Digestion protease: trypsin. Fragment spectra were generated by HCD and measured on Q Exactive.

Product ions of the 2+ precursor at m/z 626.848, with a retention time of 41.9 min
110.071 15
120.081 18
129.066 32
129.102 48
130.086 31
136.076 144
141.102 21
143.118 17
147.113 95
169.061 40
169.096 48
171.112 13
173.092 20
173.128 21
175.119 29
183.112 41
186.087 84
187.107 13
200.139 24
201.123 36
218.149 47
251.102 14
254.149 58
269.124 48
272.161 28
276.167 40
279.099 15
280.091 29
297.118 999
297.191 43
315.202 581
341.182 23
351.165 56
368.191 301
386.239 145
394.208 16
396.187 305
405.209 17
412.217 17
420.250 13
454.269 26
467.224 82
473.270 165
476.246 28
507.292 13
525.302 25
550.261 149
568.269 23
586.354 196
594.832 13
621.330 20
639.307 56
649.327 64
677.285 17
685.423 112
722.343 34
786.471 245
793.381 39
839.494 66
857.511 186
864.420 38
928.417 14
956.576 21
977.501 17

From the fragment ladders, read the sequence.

With a charge of 2+, the precursor at m/z 626.848 amounts to 1251.681 Da as a neutral molecule.

y ions: C-terminus first, starting mass water plus a proton (19.018):
y1 147.113: +128.095 = K
y2 218.149: +71.036 = A
y3 315.202: +97.053 = P
y4 386.239: +71.037 = A
y5 473.270: +87.031 = S
y6 586.354: +113.084 = L/I
y7 685.423: +99.069 = V
y8 786.471: +101.048 = T
y9 857.511: +71.040 = A
y10 956.576: +99.065 = V
Delta (MH+ - last y): 296.11 = an unread stretch

b series, N-terminal end first, starting from the mass of a proton (1.007):
b(n) 169.061: +168.054 = an unread stretch
b(n) 297.118: +128.057 = Q
b(n) 396.187: +99.069 = V
b(n) 467.224: +71.037 = A
b(n) 568.269: +101.045 = T

So far the sequence reads [168.054]QVATVLSAPAK, with masses in place of the unread parts. Each L may be isoleucine.

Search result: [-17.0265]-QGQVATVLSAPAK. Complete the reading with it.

168.054: [-17.0265]-QG, 168.053 by calculation
Calculated mass 1251.682 Da; observed 1251.681 Da.

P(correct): 99%
Marked peaks:
- 129.102: y1-H2O
- 130.086: y1-NH3
- 141.102: int(AP-CO)
- 143.118: int(VA-CO)
- 147.113: y1
- 169.061: b2
- 169.096: int(AP)
- 171.112: int(VA)
- 173.092: int(AT)
- 186.087: int(GQ)
- 200.139: y2-H2O
- 201.123: y2-NH3
- 218.149: y2
- 254.149: int(VAT-H2O)
- 269.124: a3
- 272.161: int(VAT)
- 280.091: b3-NH3
- 297.118: b3
- 297.191: y3-H2O
- 315.202: y3
- 368.191: a4
- 386.239: y4
- 396.187: b4
- 420.250: y9-H2O++
- 467.224: b5
- 473.270: y5
- 550.261: b6-H2O
- 568.269: b6
- 586.354: y6
- 649.327: b7-H2O
- 685.423: y7
- 786.471: y8
- 839.494: y9-H2O
- 857.511: y9
- 956.576: y10